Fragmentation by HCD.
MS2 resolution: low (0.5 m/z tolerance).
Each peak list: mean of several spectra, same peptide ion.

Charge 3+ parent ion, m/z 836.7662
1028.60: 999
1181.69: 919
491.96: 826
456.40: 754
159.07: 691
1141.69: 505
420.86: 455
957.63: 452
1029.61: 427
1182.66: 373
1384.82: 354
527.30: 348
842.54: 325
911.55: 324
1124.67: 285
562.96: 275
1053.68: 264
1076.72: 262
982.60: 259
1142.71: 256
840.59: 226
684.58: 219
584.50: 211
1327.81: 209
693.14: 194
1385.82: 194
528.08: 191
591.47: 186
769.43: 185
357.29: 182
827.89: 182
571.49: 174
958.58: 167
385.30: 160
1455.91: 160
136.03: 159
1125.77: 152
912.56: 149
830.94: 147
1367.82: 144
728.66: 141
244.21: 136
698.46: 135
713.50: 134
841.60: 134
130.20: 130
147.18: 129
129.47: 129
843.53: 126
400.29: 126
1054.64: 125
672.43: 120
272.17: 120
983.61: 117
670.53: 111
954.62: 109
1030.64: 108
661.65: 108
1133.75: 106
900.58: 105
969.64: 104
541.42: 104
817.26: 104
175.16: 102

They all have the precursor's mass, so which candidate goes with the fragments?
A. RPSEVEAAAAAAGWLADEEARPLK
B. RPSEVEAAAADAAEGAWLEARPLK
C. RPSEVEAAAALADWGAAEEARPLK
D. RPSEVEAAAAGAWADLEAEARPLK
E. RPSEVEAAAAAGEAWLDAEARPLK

(A)

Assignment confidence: confident, 99%
Annotated peaks: 130.20: y1-NH3 | 147.18: y1 | 159.07: immonium W | 357.29: y3 or y6^2+ | 385.30: b7^2+ | 420.86: b8^2+ | 456.40: b9^2+ | 491.96: b10^2+ | 527.30: b11^2+ | 541.42: a5 | 562.96: b12^2+ | 571.49: y10^2+ | 584.50: y5 | 591.47: b13^2+ | 684.58: b14^2+ | 693.14: y12^2+ | 698.46: b6 | 713.50: y6 | 728.66: y13^2+ | 769.43: b7 | 830.94: prec-H2O^3+ | 840.59: b8 | 841.60: b8 13C | 842.54: y7 | 843.53: y7 13C | 911.55: b9 | 912.56: b9 13C | 957.63: y8 | 958.58: y8 13C | 982.60: b10 | 983.61: b10 13C | 1028.60: y9 | 1029.61: y9 13C | 1053.68: b11 | 1054.64: b11 13C | 1076.72: b21^2+ | 1124.67: b12 | 1125.77: b12 13C | 1141.69: y10 | 1142.71: y10 13C | 1181.69: b13 or b23^2+ | 1327.81: y11 | 1367.82: b14 or y12-NH3 | 1384.82: y12 | 1385.82: y12 13C | 1455.91: y13